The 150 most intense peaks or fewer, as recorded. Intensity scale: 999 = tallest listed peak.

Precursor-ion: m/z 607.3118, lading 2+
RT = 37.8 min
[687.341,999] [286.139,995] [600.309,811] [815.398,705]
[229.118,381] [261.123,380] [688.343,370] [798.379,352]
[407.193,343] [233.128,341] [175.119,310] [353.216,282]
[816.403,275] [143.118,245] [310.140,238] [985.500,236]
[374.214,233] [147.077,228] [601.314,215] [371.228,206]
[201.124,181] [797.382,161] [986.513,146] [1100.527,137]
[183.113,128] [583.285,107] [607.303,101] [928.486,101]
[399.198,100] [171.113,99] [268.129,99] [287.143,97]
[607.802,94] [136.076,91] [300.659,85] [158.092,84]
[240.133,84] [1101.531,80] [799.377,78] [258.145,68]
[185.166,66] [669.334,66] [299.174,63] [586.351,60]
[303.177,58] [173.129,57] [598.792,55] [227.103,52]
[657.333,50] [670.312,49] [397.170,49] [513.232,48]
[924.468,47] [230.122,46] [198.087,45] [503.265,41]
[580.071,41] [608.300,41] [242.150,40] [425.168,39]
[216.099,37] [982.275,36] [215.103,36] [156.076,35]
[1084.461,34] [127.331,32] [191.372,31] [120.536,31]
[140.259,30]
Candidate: LDGLQSPEAQR
Assignment confidence: 99%
Other contenders: -
Modified residues: none
Formula: C50H84N16O19
Share of listed intensity explained: 70%
Bonds covered: 9 of 10
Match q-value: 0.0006
Observed mass: 1212.609 Da
Marked peaks: 175.119 = y1+, 303.177 = y2+, 374.214 = y3+, 600.309 = y5+, 300.659 = y5++, 687.341 = y6+, 815.398 = y7+, 928.486 = y8+, 985.500 = y9+, 1100.527 = y10+, 229.118 = b2+, 286.139 = b3+, 158.092 = y1-NH3+, 583.285 = y5-NH3+, 669.334 = y6-H2O+, 670.312 = y6-NH3+, 797.382 = y7-H2O+, 798.379 = y7-NH3+, 399.198 = y7-H2O++, 268.129 = b3-H2O+, 201.124 = a2+, 258.145 = a3+, 598.792 = precursor-NH3++, 143.118 = int GL-CO, 171.113 = int GL, 198.087 = int QS-H2O, 216.099 = int QS, 227.103 = int PE, 242.150 = int LQ, 299.174 = int GLQ, 230.122 = b2+ 13C, 287.143 = b3+ 13C, 601.314 = y5+ 13C, 688.343 = y6+ 13C, 799.377 = y7-NH3+ 13C, 816.403 = y7+ 13C, 1101.531 = y10+ 13C

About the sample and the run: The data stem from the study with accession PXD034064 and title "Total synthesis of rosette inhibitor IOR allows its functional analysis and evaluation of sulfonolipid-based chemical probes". For digestion, trypsin was used.